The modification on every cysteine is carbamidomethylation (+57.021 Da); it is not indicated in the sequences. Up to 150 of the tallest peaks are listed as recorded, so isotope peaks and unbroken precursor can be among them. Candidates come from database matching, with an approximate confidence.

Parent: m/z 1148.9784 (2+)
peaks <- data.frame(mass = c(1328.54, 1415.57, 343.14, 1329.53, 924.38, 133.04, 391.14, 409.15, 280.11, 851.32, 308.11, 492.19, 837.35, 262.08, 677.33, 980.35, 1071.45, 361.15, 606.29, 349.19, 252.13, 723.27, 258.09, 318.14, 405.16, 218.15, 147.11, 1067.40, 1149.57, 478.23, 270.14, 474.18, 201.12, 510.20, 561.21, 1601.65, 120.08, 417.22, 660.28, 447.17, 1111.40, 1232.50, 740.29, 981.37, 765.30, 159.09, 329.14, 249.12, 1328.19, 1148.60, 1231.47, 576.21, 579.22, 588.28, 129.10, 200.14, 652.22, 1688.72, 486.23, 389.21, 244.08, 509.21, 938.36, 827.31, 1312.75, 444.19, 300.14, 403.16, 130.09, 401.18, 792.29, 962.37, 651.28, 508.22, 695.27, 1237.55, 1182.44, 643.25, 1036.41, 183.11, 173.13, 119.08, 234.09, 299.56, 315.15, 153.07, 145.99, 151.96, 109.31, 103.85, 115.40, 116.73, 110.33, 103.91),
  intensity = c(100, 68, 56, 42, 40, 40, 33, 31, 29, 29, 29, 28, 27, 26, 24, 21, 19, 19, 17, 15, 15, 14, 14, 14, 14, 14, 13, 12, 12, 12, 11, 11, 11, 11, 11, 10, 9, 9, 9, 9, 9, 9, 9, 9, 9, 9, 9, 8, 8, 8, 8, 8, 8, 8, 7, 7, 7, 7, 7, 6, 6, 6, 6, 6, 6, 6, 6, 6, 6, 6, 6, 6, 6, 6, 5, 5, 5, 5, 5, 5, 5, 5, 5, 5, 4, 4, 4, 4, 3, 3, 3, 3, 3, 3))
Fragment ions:
* 1328.54 = y11
* 1415.57 = y12
* 343.14 = b3-H2O
* 924.38 = y8
* 133.04 = imm C(cam)
* 391.14 = internal TCF-H2O
* 409.15 = internal TCF
* 280.11 = internal CF-CO
* 308.11 = internal CF
* 492.19 = internal SPCF
* 837.35 = y7
* 262.08 = internal TC
* 677.33 = y6
* 1071.45 = y9
* 361.15 = b3
* 606.29 = y5
* 349.19 = y3
* 258.09 = internal PC
* 405.16 = internal PCF
* 218.15 = y2
* 147.11 = y1
* 478.23 = y4
* 201.12 = b2
* 510.20 = internal TCFT
* 1601.65 = y13
* 120.08 = imm F
* 447.17 = internal SCAQ
* 159.09 = imm W
* 329.14 = internal AQE
* 249.12 = internal FT
* 588.28 = y5-H2O
* 129.10 = y1-H2O
* 200.14 = y2-H2O
* 652.22 = internal PCFSC
* 244.08 = internal TC-H2O
* 130.09 = y1-NH3
* 508.22 = b4
* 183.11 = b2-H2O
* 173.13 = a2
* 234.09 = internal TC-CO
Possible sequences: {"VTCFTSWSPCFSCAQEMAK": "99%"}
PTMs: only the fixed ones
Theoretical neutral mass: 2295.9421 Da
Precursor mass error: +0.1 ppm
Intensity explained: 64%
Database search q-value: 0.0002
Order not fixed by the main ion series: V1-T2, T5-S6, P9-C10

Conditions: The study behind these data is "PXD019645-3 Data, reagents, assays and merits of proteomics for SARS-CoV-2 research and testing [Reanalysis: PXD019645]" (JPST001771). Sample details: material: cells. The enzyme used for digestion was trypsin. Spectra were acquired on Orbitrap Fusion Lumos.